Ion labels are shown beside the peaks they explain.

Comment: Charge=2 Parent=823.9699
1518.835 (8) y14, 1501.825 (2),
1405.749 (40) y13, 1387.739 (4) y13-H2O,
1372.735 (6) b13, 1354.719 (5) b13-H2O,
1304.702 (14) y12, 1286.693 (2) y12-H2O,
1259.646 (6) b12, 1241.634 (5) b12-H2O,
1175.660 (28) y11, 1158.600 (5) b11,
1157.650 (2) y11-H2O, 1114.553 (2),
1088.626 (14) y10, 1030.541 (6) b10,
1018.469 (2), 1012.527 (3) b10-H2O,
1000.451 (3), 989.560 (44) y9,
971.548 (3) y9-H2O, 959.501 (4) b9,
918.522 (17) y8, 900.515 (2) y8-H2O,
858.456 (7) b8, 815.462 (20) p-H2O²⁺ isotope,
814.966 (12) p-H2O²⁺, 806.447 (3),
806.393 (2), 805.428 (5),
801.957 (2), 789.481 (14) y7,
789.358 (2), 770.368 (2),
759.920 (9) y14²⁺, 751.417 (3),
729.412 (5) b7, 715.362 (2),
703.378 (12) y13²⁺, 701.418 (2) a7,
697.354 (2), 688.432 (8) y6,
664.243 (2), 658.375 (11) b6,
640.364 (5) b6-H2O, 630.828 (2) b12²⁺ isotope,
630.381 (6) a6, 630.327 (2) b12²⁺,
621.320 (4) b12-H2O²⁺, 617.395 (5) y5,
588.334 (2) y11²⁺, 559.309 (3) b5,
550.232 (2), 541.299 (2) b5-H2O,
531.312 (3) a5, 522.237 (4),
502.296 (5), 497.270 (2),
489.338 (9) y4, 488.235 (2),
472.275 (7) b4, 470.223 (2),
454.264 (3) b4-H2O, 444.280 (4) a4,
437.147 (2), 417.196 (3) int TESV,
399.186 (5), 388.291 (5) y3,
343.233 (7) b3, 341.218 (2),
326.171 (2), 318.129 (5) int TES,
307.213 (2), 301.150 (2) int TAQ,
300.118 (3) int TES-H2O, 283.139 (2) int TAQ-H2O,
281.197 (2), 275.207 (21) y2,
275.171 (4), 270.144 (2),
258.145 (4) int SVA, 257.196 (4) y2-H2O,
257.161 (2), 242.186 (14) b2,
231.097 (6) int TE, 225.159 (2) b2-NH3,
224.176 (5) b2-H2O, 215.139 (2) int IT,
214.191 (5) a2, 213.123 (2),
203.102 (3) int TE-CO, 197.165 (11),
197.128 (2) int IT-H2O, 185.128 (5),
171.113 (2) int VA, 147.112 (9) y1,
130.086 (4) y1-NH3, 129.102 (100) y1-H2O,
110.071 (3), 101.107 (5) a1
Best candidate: KITESVAETAQTIKK (99%)
Modified residues: none
Precursor mass error: +0.1 ppm
Organism: Homo sapiens
Measured neutral mass: 1645.925 Da

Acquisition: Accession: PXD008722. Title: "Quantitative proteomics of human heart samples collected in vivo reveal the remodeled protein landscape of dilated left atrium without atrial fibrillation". Taxon: Homo sapiens. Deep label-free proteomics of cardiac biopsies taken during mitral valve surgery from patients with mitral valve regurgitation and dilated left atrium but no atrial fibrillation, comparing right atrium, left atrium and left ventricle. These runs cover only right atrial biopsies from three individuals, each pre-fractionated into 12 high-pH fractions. Digest: trypsin. Fragmentation by HCD; spectra measured on Q Exactive.